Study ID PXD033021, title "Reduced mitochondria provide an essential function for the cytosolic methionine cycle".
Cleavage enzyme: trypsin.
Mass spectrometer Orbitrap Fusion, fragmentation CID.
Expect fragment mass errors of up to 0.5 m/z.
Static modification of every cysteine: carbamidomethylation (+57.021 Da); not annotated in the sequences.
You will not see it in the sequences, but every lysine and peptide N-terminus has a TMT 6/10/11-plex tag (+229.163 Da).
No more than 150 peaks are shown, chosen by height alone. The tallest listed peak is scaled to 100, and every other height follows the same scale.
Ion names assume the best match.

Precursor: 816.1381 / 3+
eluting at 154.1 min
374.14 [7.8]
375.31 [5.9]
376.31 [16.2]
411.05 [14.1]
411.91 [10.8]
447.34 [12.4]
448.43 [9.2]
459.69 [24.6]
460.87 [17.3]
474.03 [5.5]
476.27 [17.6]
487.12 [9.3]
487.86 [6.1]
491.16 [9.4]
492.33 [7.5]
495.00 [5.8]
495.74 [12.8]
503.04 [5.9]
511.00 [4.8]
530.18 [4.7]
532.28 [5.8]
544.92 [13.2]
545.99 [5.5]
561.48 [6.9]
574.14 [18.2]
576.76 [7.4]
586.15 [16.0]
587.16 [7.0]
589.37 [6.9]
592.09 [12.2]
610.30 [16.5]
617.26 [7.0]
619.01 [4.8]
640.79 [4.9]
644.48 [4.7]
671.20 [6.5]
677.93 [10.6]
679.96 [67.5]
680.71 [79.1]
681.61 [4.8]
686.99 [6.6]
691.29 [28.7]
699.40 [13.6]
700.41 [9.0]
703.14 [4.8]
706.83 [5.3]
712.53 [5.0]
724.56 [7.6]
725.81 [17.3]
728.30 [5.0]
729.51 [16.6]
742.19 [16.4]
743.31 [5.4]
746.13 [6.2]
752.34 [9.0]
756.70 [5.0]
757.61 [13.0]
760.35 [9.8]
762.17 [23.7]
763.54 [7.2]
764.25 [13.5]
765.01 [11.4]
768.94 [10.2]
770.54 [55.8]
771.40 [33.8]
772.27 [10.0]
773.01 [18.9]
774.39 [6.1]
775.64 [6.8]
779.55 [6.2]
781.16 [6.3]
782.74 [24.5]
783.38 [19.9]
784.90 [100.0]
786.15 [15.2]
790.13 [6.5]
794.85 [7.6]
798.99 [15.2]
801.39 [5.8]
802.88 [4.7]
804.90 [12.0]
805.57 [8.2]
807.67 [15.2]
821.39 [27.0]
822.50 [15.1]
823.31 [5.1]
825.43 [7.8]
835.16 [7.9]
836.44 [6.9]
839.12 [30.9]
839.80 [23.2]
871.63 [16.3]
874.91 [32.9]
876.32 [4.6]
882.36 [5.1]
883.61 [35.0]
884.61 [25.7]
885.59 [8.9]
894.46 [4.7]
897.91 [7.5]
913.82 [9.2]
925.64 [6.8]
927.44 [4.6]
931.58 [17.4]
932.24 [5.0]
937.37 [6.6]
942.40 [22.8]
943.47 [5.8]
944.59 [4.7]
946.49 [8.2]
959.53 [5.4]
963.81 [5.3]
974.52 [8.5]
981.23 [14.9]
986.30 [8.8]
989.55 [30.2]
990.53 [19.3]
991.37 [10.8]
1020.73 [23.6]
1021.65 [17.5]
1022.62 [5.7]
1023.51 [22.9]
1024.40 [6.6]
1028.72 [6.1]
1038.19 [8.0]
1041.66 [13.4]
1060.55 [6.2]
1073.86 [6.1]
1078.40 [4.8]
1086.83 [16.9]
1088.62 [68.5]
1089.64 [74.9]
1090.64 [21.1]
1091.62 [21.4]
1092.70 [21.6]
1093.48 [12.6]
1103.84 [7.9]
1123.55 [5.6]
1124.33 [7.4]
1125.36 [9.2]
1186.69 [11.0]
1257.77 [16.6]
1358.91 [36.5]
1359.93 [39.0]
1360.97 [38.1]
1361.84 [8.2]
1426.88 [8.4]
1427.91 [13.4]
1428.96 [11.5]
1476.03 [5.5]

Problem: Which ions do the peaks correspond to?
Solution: y6 699.40, y7 +A 770.54, y8 +L 883.61, y9 +H 1020.73, y10 +A 1091.62, y13 +PGL 1358.91, y13²⁺ 679.96, y14²⁺ +V 729.51, b6 821.39, b8 +PA 989.55, b9 +V 1088.62, b13 1426.88, b14²⁺ +H 782.74, b15²⁺ +L 839.12, b16²⁺ +A 874.91, y7+i 771.40, b6+i 822.50, b8+i 990.53, y9+i 1021.65, y13+i 1359.93

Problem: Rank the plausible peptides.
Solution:
1. LCGGFGPAVPGLAHLALVLAQR: 0.99

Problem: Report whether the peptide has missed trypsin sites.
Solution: No, none.

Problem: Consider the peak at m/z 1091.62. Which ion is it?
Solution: m/z 1091.62 is identified as y10, representing the last 10 residues (AHLALVLAQR), charge 1+.